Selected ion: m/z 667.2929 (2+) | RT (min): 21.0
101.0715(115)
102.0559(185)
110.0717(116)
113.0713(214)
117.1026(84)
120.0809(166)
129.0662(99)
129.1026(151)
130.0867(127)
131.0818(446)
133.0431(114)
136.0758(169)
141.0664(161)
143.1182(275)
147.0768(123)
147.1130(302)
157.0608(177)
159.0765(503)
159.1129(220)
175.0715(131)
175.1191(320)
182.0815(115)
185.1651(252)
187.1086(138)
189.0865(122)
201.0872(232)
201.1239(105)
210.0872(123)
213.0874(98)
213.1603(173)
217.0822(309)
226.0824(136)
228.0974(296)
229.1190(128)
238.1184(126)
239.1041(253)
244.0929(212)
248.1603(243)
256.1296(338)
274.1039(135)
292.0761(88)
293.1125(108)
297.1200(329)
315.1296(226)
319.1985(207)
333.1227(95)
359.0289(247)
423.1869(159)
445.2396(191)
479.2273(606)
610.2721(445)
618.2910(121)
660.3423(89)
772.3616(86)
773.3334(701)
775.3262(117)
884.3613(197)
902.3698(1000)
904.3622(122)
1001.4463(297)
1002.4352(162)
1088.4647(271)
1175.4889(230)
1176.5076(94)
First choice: ASSSVEYMC(+57.02)ATK - almost certain, 99%
Elemental formula: C54H88N14O21S2
Precursor error: +1.7 ppm
Order not shown by the fragments: A1-S2
Matched peaks:
* 147.1130 = y1
* 248.1603 = y2
* 319.1985 = y3
* 479.2273 = y4
* 610.2721 = y5
* 773.3334 = y6
* 902.3698 = y7
* 1001.4463 = y8
* 1088.4647 = y9
* 1175.4889 = y10
* 159.0765 = b2
* 129.1026 = y1-H2O
* 130.0867 = y1-NH3
* 884.3613 = y7-H2O
* 141.0664 = b2-H2O
* 228.0974 = b3-H2O
* 315.1296 = b4-H2O
* 131.0818 = a2
* 147.0768 = int SS-CO
* 157.0608 = int SS-H2O
* 159.1129 = int SV-CO
* 175.0715 = int SS
* 187.1086 = int SV
* 201.1239 = int VE-CO
* 229.1190 = int VE
* 292.0761 = int MC(+57.02)
* 293.1125 = int EY
* 333.1227 = int C(+57.02)AT
* 102.0559 = imm(E)
* 133.0431 = imm(C(cam))
* 136.0758 = imm(Y)

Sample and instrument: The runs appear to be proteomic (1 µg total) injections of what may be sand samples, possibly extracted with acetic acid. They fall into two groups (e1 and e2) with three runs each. Enzyme: trypsin. Fragmentation | HCD.